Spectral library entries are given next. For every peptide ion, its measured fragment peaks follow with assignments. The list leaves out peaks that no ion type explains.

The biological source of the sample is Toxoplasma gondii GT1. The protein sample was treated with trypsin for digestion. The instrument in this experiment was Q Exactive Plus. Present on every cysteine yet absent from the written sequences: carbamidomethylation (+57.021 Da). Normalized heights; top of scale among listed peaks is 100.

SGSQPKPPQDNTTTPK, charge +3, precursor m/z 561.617
117.066 8 a2
129.102 28 y1-H2O
145.061 24 b2
147.113 2 y1
198.088 10 internal SQ-H2O
204.098 2 a3
214.082 9 b3-H2O
216.098 14 internal SQ
226.155 28 y2-H2O
232.093 9 b3
244.166 21 y2
323.172 1 internal PPQ
341.680 1 b7^2+
342.141 10 b4-H2O
345.214 2 y3
360.153 2 b4
381.198 1 b8-H2O^2+
438.201 3 internal PPQD
492.247 2 y9-H2O^2+
501.249 7 y9^2+
540.774 2 y10-H2O^2+
541.267 5 y10-NH3^2+
547.307 4 y5
548.319 3 internal PKPPQ
549.775 100 y10^2+
585.295 1 b6
613.826 4 y11^2+
619.299 1 b12^2+
653.841 2 y12-NH3^2+
661.353 7 y6
662.350 20 y12^2+
717.380 2 y13-H2O^2+
717.867 6 y13-NH3^2+
759.354 1 y7-NH3
761.389 2 b8-H2O
769.902 2 y14^2+
776.381 8 y7
904.440 2 y8
1001.490 7 y9
1080.526 2 y10-H2O
1098.541 33 y10
Probability correct: 0.99

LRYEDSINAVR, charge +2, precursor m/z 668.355
112.088 14 R-NH3 immonium
136.076 54 Y immonium
158.093 9 y1-NH3
175.119 100 y1
253.166 50 b2-NH3
459.268 10 y4
496.248 11 b8^2+
562.302 11 b4
603.300 12 y10-NH3^2+
659.386 74 y6
659.844 47 precursor-NH3^2+
677.322 62 b5
774.404 13 y7
903.443 16 y8
991.477 10 b8
1062.518 11 b9
1066.501 51 y9
1133.591 10 a10
1161.576 10 b10
Probability correct: 0.99

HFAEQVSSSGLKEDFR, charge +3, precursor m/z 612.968
175.118 21 y1
219.113 3 y3^2+
257.139 37 a2
258.110 2 internal EQ
285.134 39 b2
322.187 100 y2
329.145 10 internal AEQ
338.160 10 b3-H2O
347.680 3 y5^2+
356.170 3 b3
432.733 3 y7^2+
476.256 7 y8^2+
485.217 11 b4
563.282 3 y10^2+
566.259 11 y4
668.334 4 y12-NH3^2+
694.352 17 y5
712.345 9 b6
732.361 2 y13-H2O^2+
758.361 12 b14^2+
776.878 7 y14^2+
777.381 10 y14^2+ isotope
799.373 4 b7
850.422 7 y15^2+
864.461 12 y7
868.392 3 b8-H2O
951.487 15 y8
1012.447 3 b10-H2O
1030.453 3 b10
1038.518 17 y9
1107.531 3 y10-H2O
1125.557 34 y10
1224.623 7 y11
Probability correct: 0.99

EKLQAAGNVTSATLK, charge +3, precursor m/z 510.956
129.066 12 internal AG
129.102 62 y1-H2O
130.086 16 y1-NH3
147.113 33 y1
159.076 10 internal SA
172.072 11 internal GN
173.129 21 internal VT-CO
201.123 34 internal VT
240.135 19 b2-H2O
242.113 10 internal TSA-H2O
243.109 7 internal AGN
260.124 9 internal TSA
260.197 18 y2
353.218 6 b3-H2O
361.171 9 internal TSAT
361.244 14 y3
432.283 13 y4
456.248 7 b9^2+
519.313 62 y5
552.312 11 b5-H2O
602.346 7 y6-H2O
620.362 100 y6
623.342 7 b6-H2O
680.367 7 b7-H2O
719.427 12 y7
794.419 7 b8-H2O
795.398 10 b8-NH3
812.424 22 b8
873.461 9 y9-NH3
890.484 8 y9
Probability correct: 0.99

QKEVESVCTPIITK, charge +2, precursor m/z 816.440
129.103 65 y1-H2O
130.085 5 y1-NH3
147.112 25 y1
183.148 9 internal PI-CO
211.144 5 internal PI
215.140 5 internal IT
230.150 6 y2-H2O
239.150 71 b2-H2O
240.134 53 b2-NH3
248.160 60 y2
257.161 6 b2
361.245 27 y3
369.178 24 b3-NH3
386.203 42 b3
468.250 12 b4-NH3
474.328 6 y4
571.380 49 y5
596.305 13 b5-H2O
597.292 8 b5-NH3
672.418 7 y6
752.413 7 y13^2+
807.433 86 precursor-H2O^2+
807.930 100 precursor-NH3^2+
832.452 38 y7
931.523 23 y8
1018.558 45 y9
1061.509 9 b9
1147.605 58 y10
1246.668 49 y11
1357.713 8 y12-H2O
1367.691 8 b12-NH3
1375.706 59 y12
Probability correct: 0.99